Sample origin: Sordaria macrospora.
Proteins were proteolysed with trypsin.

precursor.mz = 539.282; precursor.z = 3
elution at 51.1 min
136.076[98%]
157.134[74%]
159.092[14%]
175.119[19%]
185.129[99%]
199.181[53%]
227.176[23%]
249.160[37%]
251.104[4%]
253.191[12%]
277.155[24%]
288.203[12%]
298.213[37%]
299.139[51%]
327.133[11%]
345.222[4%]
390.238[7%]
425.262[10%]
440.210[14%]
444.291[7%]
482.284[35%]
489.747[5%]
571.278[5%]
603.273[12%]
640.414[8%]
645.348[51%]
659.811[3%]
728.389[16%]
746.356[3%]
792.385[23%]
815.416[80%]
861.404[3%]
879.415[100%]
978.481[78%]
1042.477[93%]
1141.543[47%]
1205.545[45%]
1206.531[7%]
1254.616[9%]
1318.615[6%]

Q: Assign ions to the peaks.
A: 136.076 [immonium Y]; 157.134 [a2]; 175.119 [y1]; 185.129 [b2]; 199.181 [internal II-CO]; 227.176 [internal II]; 249.160 [internal IY-CO]; 251.104 [internal YS]; 277.155 [internal IY]; 288.203 [y2]; 298.213 [b3]; 299.139 [internal YY-CO]; 327.133 [internal YY]; 390.238 [internal IIY]; 425.262 [y3]; 440.210 [y7(2+)]; 482.284 [y4]; 571.278 [y9-CH4SO(2+)]; 603.273 [y9(2+)]; 645.348 [y5]; 659.811 [y10(2+)]; 728.389 [y6-CH4SO]; 792.385 [y6]; 815.416 [y7-CH4SO]; 861.404 [y7-H2O]; 879.415 [y7]; 978.481 [y8-CH4SO]; 1042.477 [y8]; 1141.543 [y9-CH4SO]; 1205.545 [y9]; 1318.615 [y10]

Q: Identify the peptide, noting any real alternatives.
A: IAIIYYSM(+15.99)YGHIR (near certain)

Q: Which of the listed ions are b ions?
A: b2 and b3.

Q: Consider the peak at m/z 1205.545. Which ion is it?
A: Peak at m/z 1205.545, assigned y9: the last 9 residues (YYSMYGHIR), charge 1+.